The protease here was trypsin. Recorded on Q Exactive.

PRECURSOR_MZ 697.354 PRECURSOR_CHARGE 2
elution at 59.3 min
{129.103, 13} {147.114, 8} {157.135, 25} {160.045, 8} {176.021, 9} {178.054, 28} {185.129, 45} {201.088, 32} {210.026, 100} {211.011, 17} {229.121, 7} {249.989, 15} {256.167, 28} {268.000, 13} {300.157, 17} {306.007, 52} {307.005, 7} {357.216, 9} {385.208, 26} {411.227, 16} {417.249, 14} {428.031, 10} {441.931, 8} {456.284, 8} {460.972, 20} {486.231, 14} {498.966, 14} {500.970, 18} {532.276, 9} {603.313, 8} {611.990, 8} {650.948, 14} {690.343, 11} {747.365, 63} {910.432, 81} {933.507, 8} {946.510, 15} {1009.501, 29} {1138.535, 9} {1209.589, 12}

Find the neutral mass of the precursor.
Subtract 1.00728 from the m/z and multiply the result by 2: 1392.693 Da.

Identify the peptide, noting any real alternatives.
ALAEVYGSADAQAK - 0.99

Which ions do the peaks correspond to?
- 147.114: y1
- 417.249: y4
- 532.276: y5
- 603.313: y6
- 690.343: y7
- 747.365: y8
- 910.432: y9
- 1009.501: y10
- 1138.535: y11
- 1209.589: y12
- 185.129: b2
- 256.167: b3
- 385.208: b4
- 129.103: y1-18
- 157.135: a2
- 357.216: a4
- 201.088: internal AE
- 229.121: internal EV
- 300.157: internal AEV

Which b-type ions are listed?
b2, b3 and b4.